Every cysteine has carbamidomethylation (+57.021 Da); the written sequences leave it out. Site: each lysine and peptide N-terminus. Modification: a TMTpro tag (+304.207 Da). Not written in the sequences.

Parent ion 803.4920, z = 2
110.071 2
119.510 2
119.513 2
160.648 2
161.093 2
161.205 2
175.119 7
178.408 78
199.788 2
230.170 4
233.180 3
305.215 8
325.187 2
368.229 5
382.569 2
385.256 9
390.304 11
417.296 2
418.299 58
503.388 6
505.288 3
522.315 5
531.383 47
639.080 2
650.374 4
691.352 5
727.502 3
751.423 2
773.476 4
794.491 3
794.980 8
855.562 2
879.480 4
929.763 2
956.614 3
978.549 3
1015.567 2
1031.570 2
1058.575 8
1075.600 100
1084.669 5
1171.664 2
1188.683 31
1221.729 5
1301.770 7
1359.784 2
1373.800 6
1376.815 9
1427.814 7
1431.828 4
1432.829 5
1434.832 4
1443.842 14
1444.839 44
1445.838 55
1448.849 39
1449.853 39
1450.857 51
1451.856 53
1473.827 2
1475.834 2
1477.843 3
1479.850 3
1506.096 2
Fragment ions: 175.119: y1 +R, 385.256: y3 +PI, 522.315: y4 +H, 650.374: y5 +Q, 751.423: y6 +T, 879.480: y7 +Q, 978.549: y8 +V, 1075.600: y9 +P, 1188.683: y10 +I, 418.299: b1 +L, 531.383: b2 +I, 727.502: b4 +PV, 855.562: b5 +Q, 956.614: b6 +T, 1084.669: b7 +Q, 1221.729: b8 +H, 368.229: y3-NH3, 505.288: y4-NH3, 1058.575: y9-NH3, 1171.664: y10-NH3, 390.304: a1, 503.388: a2, 794.491: precursor-H2O++, 794.980: precursor-NH3++, 325.187: internal PVQ, 691.352: internal PVQTQH, 110.071: imm H, 305.215: cleaved tag
Possible peptides:
#1 LIPVQTQHPIR (confidence 99%)
Formula: C67[13C]7H125N19[15N]2O18
Mass error: +0.5 ppm
Bonds covered: 9 of 10
Cleavage: one end was not made by the enzyme

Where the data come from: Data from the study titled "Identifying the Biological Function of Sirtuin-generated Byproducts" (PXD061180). The sample derives from Homo sapiens. Recorded for this sample: strain: HCT116; material: cell lysate; extract: soluble fraction after 48-58 °C heat gradient; multiplexed treatments: water control, O-acetyl-ADP-ribose, ADP-ribose, nicotinamide, NAD, AMP (1 mM each). Enzyme: trypsin. Instrument: Orbitrap Fusion Lumos (fragmentation by HCD).